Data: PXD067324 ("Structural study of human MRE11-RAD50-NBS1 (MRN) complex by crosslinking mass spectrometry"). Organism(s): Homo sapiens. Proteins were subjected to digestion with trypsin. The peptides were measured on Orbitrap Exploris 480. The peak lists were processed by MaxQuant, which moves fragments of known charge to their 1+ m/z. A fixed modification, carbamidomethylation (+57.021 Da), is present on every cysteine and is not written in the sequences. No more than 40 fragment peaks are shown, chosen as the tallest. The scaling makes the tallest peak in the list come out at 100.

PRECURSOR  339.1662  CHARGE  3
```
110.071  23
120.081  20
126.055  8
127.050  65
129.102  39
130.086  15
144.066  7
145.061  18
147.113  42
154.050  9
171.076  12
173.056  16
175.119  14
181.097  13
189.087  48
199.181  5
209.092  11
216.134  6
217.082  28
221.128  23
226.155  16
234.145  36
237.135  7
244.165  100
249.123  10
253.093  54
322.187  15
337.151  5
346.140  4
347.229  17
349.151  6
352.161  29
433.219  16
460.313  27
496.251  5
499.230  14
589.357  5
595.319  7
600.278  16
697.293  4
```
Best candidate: GN[+0.9840]TFVHDPK
ID confidence: secure, 98%
Alternatives: n/a
Modified residues: deamidation on N2
Formula: C45H66N12O15
Monoisotopic mass: 1014.4771 Da
Intensity explained: 42%
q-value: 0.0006
Protein match: DNA repair protein RAD50 (RAD50, Q92878)
Residues: 63-71
Species: Homo sapiens
Precursor neutral mass: 1014.477 Da
Order taken from the database: G1-N2, T3-F4, H6-D7
Annotated peaks: 110.071 H immonium, 120.081 F immonium, 129.102 y1-H2O, 130.086 y1-NH3, 145.061 a2, 147.113 y1, 173.056 b2, 226.155 y2-H2O, 244.165 y2, 352.161 int. VHD, 496.251 y4, 499.230 int. FVHD, 595.319 y5